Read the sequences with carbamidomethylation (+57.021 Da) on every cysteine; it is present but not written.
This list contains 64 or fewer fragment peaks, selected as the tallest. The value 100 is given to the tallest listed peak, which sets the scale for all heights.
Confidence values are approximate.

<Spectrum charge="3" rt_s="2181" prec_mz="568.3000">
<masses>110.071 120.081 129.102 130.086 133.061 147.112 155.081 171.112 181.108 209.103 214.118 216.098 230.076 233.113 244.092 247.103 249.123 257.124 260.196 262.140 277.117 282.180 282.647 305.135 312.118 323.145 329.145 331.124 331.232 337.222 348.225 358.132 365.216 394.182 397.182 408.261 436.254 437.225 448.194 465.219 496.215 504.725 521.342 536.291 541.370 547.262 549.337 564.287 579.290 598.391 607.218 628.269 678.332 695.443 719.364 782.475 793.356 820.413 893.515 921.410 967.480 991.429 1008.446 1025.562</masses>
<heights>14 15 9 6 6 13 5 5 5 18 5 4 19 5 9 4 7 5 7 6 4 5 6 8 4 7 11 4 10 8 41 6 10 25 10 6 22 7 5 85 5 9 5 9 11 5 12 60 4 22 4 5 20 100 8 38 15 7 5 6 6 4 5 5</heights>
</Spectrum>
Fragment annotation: 695.443: y7 | 465.219: b5 | 564.287: b6 | 348.225: y7^2 | 782.475: y8 | 394.182: b4 | 598.391: y6 | 436.254: int. PGPLA | 678.332: b7 | 230.076: int. ND | 209.103: b2 | 793.356: b8 | 110.071: imm(H) | 147.112: y1 | 549.337: int. PGPLAL | 541.370: y5 | 329.145: int. VND | 397.182: b8^2 | 365.216: int. PGPL | 331.232: y3 | 244.092: int. DQ | 536.291: a6 | 129.102: y1-H2O | 504.725: b10^2 | 305.135: b3-H2O | 260.196: y2 | 323.145: b3 | 437.225: a5 | 130.086: y1-NH3 | 282.647: b6^2 | 921.410: b9 | 358.132: int. NDQ | 547.262: b6-NH3 | 1008.446: b10 | 893.515: y9-NH3 | 155.081: int. PG | 214.118: int. VN | 496.215: b10-NH3^2 | 181.108: a2 | 1025.562: y10 | 171.112: int. AV | 282.180: int. PLA | 257.124: int. ANA | 233.113: b5^2 | 448.194: b5-NH3 | 216.098: int. QS | 331.124: int. DQS | 991.429: b10-NH3
First choice: HANAAVNDQSPGPLALK - almost certain, 99%
Modifications: none | Calculated mass: 1701.8798 Da | Error: -1.0 ppm | Observed mass: 1701.878 Da | Order taken from the database: H1-A2, P13-L14

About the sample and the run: Sample origin: Homo sapiens. Frag. method: HCD.